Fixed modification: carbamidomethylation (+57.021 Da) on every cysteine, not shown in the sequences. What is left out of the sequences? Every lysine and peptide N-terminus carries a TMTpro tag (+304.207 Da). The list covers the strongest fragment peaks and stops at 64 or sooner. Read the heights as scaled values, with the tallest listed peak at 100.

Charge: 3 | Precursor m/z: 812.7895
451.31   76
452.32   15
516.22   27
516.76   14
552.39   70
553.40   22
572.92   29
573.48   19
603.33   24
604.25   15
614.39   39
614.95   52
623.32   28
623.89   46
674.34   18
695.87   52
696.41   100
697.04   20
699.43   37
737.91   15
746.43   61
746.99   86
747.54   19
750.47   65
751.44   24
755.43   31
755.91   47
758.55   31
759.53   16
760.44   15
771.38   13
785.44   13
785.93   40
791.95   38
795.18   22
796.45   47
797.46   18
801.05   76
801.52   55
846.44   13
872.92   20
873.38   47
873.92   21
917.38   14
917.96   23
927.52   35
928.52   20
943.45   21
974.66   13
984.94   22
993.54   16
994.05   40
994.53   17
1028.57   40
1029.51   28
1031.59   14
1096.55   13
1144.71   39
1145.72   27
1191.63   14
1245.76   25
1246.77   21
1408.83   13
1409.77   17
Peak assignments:
451.31: y(1)
552.39: y(2)
699.43: y(3)
927.52: y(5)
1028.57: y(6)
1191.63: y(7)
796.45: y(11)^2+
758.55: b(4)
974.66: b(6)
1031.59: b(7)
1144.71: b(8)
572.92: b(8)^2+
1245.76: b(9)
623.32: b(9)^2+
1408.83: b(10)
755.91: b(11)^2+
993.54: b(15)^2+
614.39: b(9)-H2O^2+
695.87: b(10)-H2O^2+
746.43: b(11)-H2O^2+
452.32: y(1) iso1
553.40: y(2) iso1
759.53: b(4) iso1
928.52: y(5) iso1
1029.51: y(6) iso1
1145.72: b(8) iso1
1246.77: b(9) iso1
First choice: ILQVSEGLTYTLDM[+15.9949]TK (0.99)
Calculated mass: 2435.3479 Da | Explained intensity: 44% | Protein: 5'-nucleotidase (KY5_3801c, A0A291QAT5) | Position in protein: 514-529 | Protein's organism: Streptomyces formicae | Neutral mass: 2435.347 Da

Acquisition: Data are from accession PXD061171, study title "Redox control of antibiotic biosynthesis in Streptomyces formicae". Taxonomy: Streptomyces formicae. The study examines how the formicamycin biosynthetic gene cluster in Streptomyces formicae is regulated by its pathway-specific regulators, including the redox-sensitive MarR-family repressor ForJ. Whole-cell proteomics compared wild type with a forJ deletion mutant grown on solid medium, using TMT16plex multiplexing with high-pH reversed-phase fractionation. The sample: material: whole-cell biomass; medium: SFM agar; time: 5 days growth. Digest: trypsin. Acquired on Orbitrap Eclipse with CID. Fragment tolerance: 0.5 m/z.